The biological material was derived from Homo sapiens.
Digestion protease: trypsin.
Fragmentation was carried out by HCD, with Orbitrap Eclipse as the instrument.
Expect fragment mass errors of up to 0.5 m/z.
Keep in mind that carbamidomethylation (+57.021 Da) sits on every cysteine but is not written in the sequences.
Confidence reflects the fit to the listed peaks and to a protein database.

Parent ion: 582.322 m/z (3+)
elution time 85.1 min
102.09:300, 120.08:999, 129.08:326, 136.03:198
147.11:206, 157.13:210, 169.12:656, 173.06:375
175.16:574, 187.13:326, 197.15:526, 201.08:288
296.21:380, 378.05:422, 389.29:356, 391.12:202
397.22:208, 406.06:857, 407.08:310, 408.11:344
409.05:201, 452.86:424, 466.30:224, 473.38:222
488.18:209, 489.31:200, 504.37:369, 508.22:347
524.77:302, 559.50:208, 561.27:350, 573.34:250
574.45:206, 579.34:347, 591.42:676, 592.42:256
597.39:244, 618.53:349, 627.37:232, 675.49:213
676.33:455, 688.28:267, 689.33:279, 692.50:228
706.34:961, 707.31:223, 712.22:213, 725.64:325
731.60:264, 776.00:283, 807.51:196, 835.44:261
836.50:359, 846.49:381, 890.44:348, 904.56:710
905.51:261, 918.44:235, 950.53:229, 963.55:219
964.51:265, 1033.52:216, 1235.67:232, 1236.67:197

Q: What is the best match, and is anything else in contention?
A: PVVTISDEPDILYKR (prob. 99%)

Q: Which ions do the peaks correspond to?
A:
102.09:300 [?], 120.08:999 [?], 129.08:326 [?], 136.03:198 [Imm-Y]
147.11:206 [?], 157.13:210 [y1-H2O], 169.12:656 [a2], 173.06:375 [?]
175.16:574 [y1], 187.13:326 [?], 197.15:526 [b2], 201.08:288 [?]
296.21:380 [b3], 378.05:422 [?], 389.29:356 [?], 391.12:202 [?]
397.22:208 [b4], 406.06:857 [?], 407.08:310 [?], 408.11:344 [?]
409.05:201 [?], 452.86:424 [y7 2+], 466.30:224 [y3], 473.38:222 [?]
488.18:209 [?], 489.31:200 [?], 504.37:369 [?], 508.22:347 [?]
524.77:302 [?], 559.50:208 [?], 561.27:350 [y4-H2O], 573.34:250 [?]
574.45:206 [?], 579.34:347 [y4], 591.42:676 [?], 592.42:256 [?]
597.39:244 [b6], 618.53:349 [y10 2+], 627.37:232 [?], 675.49:213 [?]
676.33:455 [?], 688.28:267 [?], 689.33:279 [?], 692.50:228 [y5]
706.34:961 [?], 707.31:223 [?], 712.22:213 [?], 725.64:325 [y12 2+]
731.60:264 [?], 776.00:283 [?], 807.51:196 [y6], 835.44:261 [?]
836.50:359 [?], 846.49:381 [?], 890.44:348 [?], 904.56:710 [y7]
905.51:261 [y7 isotope], 918.44:235 [?], 950.53:229 [?], 963.55:219 [?]
964.51:265 [?], 1033.52:216 [y8], 1235.67:232 [y10], 1236.67:197 [y10 isotope]

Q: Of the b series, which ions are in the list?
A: b2, b3, b4 and b6.

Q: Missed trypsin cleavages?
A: 1 (after K14).

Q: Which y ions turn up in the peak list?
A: y1, y3, y4, y5, y6, y7, y8, y10 and y12.

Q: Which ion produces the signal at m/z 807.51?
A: The signal at m/z 807.51 is annotated y6: the last 6 residues (DILYKR), charge 1+.